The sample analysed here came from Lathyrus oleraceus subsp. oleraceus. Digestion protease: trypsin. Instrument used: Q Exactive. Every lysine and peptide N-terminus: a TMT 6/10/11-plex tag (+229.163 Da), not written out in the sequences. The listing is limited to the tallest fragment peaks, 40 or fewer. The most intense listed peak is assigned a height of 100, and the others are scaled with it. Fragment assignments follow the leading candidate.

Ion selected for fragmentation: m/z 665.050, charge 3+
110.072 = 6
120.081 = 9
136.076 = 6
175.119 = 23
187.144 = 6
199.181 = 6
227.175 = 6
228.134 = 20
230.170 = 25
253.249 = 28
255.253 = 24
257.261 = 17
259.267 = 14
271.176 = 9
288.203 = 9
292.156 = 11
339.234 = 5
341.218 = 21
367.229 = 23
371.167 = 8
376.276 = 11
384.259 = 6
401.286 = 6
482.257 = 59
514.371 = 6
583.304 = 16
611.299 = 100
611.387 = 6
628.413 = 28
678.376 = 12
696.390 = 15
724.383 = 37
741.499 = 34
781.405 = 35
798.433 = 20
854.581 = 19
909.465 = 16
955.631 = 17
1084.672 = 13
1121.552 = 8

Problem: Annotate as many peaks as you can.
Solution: y1 +R at 175.12 | y2 +L at 288.20 | y3 +L at 401.29 | y4 +L at 514.37 | y5 +N at 628.41 | y6 +L at 741.50 | y7 +L at 854.58 | y8 +T at 955.63 | y9 +E at 1084.67 | b1 +H at 367.23 | b2 +D at 482.26 | b3 +E at 611.30 | b4 +L at 724.38 | b5 +G at 781.41 | b6 +Q at 909.47 | y2-NH3 at 271.18 | y3-NH3 at 384.26 | y5-NH3 at 611.39 | b8-H2O at 1121.55 | a1 at 339.23 | a3 at 583.30 | a4 at 696.39 | int LL-CO at 199.18 | int LL at 227.18 | int LN at 228.13 | int LLN at 341.22 | H immonium at 110.07 | tag ion at 230.17

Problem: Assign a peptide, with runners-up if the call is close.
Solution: HDELGQETLLNLLLR
Confidence in the match: very strong, 99%